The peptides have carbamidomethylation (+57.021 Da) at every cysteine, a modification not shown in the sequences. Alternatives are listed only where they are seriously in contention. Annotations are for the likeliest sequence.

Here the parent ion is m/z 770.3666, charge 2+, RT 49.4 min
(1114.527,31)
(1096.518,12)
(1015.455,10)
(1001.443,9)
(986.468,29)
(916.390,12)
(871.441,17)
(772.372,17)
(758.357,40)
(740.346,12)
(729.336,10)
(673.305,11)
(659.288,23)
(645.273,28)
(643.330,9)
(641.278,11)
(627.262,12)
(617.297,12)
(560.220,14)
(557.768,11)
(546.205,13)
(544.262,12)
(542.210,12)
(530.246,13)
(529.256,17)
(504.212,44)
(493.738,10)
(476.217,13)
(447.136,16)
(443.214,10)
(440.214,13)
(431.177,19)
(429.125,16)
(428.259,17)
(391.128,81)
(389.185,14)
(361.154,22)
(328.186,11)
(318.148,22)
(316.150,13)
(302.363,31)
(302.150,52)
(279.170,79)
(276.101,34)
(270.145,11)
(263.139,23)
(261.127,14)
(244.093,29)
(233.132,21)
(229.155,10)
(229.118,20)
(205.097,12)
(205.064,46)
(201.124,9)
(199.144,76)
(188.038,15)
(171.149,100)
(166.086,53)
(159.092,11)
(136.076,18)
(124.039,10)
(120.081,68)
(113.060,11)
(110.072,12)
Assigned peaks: a2+ 171.149, internal DAGM[Oxidation] 391.128, y2+ 279.170, b2+ 199.144, Imm-F 120.081, y1+ 166.086, b7+ 758.357, internal AGM[Oxidation] 276.101, b11+ 1114.527, internal DAG 244.093, b9+ 986.468, b6+ 645.273, internal GM[Oxidation]I 318.148, internal VEDS 431.177, b8+ 871.441, internal EDSD 447.136, internal AGM[Oxidation]I 389.185, internal SDL 316.150, b5+ 530.246, b11-H2O+ 1096.518, b6-H2O+ 627.262, b7-H2O+ 740.346, b3+ 328.186, b4+ 443.214
First choice: VVEDSDLLDAGM[Oxidation]IF (near certain, 99%)
Formula: C67H106N14O25S; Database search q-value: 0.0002; Precursor neutral mass: 1538.719 Da

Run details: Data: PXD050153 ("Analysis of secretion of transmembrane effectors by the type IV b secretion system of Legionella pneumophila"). The sample comes from Legionella pneumophila. Cleavage enzyme: trypsin. Setup: Q Exactive, HCD.